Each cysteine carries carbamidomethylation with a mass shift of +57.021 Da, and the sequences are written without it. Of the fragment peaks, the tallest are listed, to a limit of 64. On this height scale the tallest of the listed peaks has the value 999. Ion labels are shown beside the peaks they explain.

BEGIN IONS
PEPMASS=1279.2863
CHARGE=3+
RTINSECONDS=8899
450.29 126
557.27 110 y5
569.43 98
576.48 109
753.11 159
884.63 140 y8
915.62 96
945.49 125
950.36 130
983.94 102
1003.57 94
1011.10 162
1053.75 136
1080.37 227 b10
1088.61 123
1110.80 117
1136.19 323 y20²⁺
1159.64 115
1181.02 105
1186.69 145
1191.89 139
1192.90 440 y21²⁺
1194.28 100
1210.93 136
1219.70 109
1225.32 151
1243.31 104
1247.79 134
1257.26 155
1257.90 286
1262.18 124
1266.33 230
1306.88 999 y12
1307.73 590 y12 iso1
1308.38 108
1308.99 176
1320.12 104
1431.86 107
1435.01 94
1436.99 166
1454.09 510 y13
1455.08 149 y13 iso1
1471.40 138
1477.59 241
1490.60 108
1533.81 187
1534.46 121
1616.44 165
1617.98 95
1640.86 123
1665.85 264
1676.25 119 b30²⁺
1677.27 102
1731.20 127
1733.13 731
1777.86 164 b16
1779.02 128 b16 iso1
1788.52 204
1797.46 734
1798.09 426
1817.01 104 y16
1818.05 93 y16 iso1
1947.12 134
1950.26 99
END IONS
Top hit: DTTTGDTLCDEKDLVILESM[Oxidation]EFPEPVIDVAIEPK (good, 90%)
Modifications: oxidation on M20
Chemical formula: C166H267N37O62S2
Monoisotopic mass: 3834.8319 Da
Precursor mass error: +1.4 ppm
Share of listed intensity explained: 33%
Backbone bonds with an ion: 10 of 33
Organism: Bacillus subtilis
Precursor neutral mass: 3834.837 Da
Order taken from the database: D1-D10, E11-D13, V15-I16, L17-E18, S19-E21, P23-V26, I27-V29, I31-K34

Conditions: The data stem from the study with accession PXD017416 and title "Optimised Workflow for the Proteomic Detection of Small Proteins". This one is from Bacillus subtilis subsp. subtilis str. 168. Experimental condition: strain: 168 trp+; material: cells; extract: trypsin digest; method: LTQ Orbitrap Elite, CID. The digest was prepared with trypsin. Which fragmentation method? CID. The fragment scans are low resolution (about ±0.5 m/z).